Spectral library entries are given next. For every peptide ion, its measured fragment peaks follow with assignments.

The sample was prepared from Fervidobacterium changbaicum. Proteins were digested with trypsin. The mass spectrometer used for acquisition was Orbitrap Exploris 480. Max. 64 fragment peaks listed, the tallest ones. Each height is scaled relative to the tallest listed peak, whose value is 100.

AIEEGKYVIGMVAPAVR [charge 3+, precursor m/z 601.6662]
120.081	12	?
129.102	32	?
133.043	4	?
136.076	56	immonium Y
141.102	5	internal AP-CO
143.118	6	internal IG-CO
157.133	100	a2
161.074	5	internal GM-CO
169.097	9	internal AP
169.134	7	?
171.113	9	internal IG
175.119	25	y1
185.128	38	b2
186.123	18	internal GK
189.069	9	internal GM
197.128	7	?
203.121	5	?
221.642	29	y4++
226.547	34	?
244.165	10	?
249.160	37	?
257.159	11	y5++
268.166	5	internal VAP
277.154	7	?
288.137	6	internal GMV
315.170	6	?
345.224	8	y3
391.237	11	?
405.105	4	?
425.250	12	y4-NH3
442.277	87	y4
443.211	4	b4
486.266	4	?
513.314	81	y5
515.326	9	?
577.296	7	?
589.260	6	?
607.272	5	?
612.383	58	y6
628.327	7	b6
647.316	8	?
664.341	4	?
688.332	4	?
706.341	10	?
743.422	23	y7
773.380	9	b7-H2O
775.412	11	?
791.396	23	b7
800.445	98	y8
810.437	4	?
819.425	6	?
864.461	18	?
876.444	8	?
890.461	24	b8
913.529	39	y9
928.460	30	?
929.495	7	?
947.483	5	?
1003.553	4	b9
1007.479	7	?
1012.595	16	y10
1060.567	21	b10
1175.668	16	y11
1191.599	10	b11
Match probability: 0.99

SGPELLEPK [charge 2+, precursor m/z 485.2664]
127.086	10	internal GP-CO
129.102	16	y1-H2O
145.061	11	b2
147.112	13	y1
155.081	12	internal GP
178.053	7	?
181.733	5	?
199.108	13	internal PE-CO
211.842	4	?
226.155	13	y2-H2O
226.541	69	?
226.573	21	?
227.103	27	internal PE
243.134	9	internal EL
244.137	9	?
244.165	100	y2
339.108	5	?
340.185	19	internal PEL
353.144	6	b4-H2O
355.197	21	y3-H2O
356.210	5	?
358.799	5	?
371.152	6	b4
373.207	6	y3
404.231	14	y7-H2O++
413.236	43	y7++
452.160	5	?
466.231	6	b5-H2O
486.879	5	?
582.310	9	internal PELLE
599.381	23	y5
728.417	34	y6
825.460	13	y7
Match probability: 0.99